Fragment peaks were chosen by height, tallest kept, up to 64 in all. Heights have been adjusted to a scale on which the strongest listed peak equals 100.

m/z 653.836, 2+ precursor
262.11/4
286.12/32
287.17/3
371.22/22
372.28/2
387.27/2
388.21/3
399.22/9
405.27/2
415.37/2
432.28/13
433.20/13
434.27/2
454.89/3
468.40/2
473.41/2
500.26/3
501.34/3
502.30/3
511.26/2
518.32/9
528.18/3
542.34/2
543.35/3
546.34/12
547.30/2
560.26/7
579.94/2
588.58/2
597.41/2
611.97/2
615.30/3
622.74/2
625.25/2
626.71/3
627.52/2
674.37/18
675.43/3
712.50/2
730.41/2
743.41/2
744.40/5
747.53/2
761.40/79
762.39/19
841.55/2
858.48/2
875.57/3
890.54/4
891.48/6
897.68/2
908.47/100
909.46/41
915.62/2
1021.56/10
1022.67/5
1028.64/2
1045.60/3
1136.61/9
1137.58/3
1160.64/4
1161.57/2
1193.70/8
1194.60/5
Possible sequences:
1. IGDIFSNQGLDK	0.99
PTMs: none
Theoretical neutral mass: 1305.6565 Da
Explained intensity: 86%
Bond coverage: 10 of 11
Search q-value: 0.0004
Stretches of unproven order: G9-L10
Labelled peaks:
262.11 → y2
432.28 → y4
560.26 → y5
674.37 → y6
761.40 → y7
908.47 → y8
454.89 → y8++
1021.56 → y9
1136.61 → y10
1193.70 → y11
286.12 → b3
399.22 → b4
546.34 → b5
875.57 → b8
1045.60 → b10
1160.64 → b11
543.35 → y5-NH3
743.41 → y7-H2O
744.40 → y7-NH3
890.54 → y8-H2O
891.48 → y8-NH3
615.30 → b6-H2O
730.41 → b7-NH3
1028.64 → b10-NH3
371.22 → a4
518.32 → a5
547.30 → b5 isotope
675.43 → y6 isotope
762.39 → y7 isotope
909.46 → y8 isotope
1022.67 → y9 isotope
1137.58 → y10 isotope
1161.57 → b11 isotope
1194.60 → y11 isotope

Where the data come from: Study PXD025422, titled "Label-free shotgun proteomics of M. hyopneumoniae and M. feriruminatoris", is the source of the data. The study covers Mesomycoplasma hyopneumoniae 232 and Mycoplasma feriruminatoris. Sample details: strain: 232; material: cells; medium: Hayflick medium without glucose with 0.5% sodium pyruvate; time: 48 h growth. The proteins were cleaved with trypsin. The peptide ions were fragmented by CID; the mass spectrometer was LTQ Orbitrap Velos. MS2 resolution: low (0.5 m/z tolerance).